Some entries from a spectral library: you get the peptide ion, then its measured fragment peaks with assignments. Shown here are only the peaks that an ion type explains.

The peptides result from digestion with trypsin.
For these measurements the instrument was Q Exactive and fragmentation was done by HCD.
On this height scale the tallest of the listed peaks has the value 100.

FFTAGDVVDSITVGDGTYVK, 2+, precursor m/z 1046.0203
267.149,37% (a2)
295.144,37% (b2)
345.140,22% (int. TAGD)
378.181,27% (b3-18)
396.191,28% (b3)
409.244,25% (y3)
449.218,15% (b4-18)
567.314,39% (y5)
621.265,17% (b6-18)
639.275,24% (b6)
720.333,20% (b7-18)
738.346,22% (b7)
739.361,84% (y7)
838.430,28% (y8)
939.478,71% (y9)
1052.564,19% (y10)
1139.594,42% (y11)
1254.622,93% (y12)
1334.654,15% (b13-18)
1353.691,100% (y13)
1452.761,26% (y14)
1567.784,19% (y15)
1624.808,46% (y16)
1695.848,18% (y17)
1796.894,15% (y18)
ID confidence: 99%